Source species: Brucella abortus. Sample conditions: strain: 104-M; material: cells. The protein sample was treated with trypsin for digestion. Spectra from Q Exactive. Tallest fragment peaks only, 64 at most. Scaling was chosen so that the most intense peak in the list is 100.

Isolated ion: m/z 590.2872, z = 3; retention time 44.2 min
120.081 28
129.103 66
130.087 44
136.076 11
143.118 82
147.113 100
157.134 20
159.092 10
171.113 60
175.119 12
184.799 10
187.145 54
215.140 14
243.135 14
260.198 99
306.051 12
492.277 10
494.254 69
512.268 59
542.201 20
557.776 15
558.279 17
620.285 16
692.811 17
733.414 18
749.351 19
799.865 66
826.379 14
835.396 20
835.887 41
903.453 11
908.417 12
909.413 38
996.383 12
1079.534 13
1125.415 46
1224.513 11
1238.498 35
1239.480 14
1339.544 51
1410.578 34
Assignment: VATLEEDRYMADDLK (confidence 90%)
Monoisotopic mass: 1767.8349 Da | Precursor mass error: +2.7 ppm | Matched intensity: 46% | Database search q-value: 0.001 | Protein's organism: Brucella abortus
Interpreted peaks: 129.103 = y1-H2O | 130.087 = y1-NH3 | 136.076 = imm Y | 143.118 = a2 | 147.113 = y1 | 171.113 = b2 | 187.145 = int(TL-CO) | 215.140 = int(TL) | 243.135 = int(LE) | 260.198 = y2 | 692.811 = y11(2+) | 749.351 = y12(2+) | 835.396 = y14(2+)